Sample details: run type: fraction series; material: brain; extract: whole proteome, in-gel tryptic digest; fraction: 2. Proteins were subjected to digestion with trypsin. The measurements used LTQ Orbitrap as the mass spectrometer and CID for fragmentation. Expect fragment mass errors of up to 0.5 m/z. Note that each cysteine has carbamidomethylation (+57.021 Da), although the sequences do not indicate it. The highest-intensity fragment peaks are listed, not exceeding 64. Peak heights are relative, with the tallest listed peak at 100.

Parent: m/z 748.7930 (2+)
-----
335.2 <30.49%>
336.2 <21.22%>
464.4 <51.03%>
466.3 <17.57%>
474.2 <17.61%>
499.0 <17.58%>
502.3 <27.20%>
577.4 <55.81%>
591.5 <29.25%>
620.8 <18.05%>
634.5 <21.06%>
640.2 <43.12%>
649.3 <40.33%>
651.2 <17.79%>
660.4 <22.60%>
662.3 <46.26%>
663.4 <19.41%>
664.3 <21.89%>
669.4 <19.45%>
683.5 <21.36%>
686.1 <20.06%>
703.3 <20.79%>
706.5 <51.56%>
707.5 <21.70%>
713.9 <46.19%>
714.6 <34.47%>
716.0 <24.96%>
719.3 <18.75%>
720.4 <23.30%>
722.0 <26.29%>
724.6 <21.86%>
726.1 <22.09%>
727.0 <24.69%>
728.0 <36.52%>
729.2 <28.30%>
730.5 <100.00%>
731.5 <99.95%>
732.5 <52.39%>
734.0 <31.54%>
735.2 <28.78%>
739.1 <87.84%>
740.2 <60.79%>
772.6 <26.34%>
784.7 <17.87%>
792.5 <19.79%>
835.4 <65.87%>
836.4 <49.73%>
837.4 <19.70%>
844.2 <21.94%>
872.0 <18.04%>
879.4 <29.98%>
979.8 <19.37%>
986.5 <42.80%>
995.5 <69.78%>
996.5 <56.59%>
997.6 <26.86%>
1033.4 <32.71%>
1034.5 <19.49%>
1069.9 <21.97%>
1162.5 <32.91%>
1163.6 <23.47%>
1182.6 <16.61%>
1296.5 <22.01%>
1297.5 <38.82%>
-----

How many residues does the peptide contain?
Residue count: 11.

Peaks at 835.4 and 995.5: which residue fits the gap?
The gap equals 160.1 and corresponds to cysteine (C) with carbamidomethylation, which has a residue mass of 160.0.

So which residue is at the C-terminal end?
R, arginine.

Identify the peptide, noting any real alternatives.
{"AEDWCEELECR": 0.99}

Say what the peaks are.
y2+ +CR at 335.2; y3+ +E at 464.4; y4+ +L at 577.4; y5+ +E at 706.5; y6+ +E at 835.4; y7+ +C at 995.5; y8++ +W at 591.5; y9+ +D at 1296.5; b4+ at 502.3; b5+ +C at 662.3; b8+ +EEL at 1033.4; b9+ +E at 1162.5; a4+ at 474.2; b5+ iso1 at 663.4; y5+ iso1 at 707.5; y7+ iso1 at 996.5; b8+ iso1 at 1034.5; b9+ iso1 at 1163.6

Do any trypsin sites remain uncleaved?
It has none.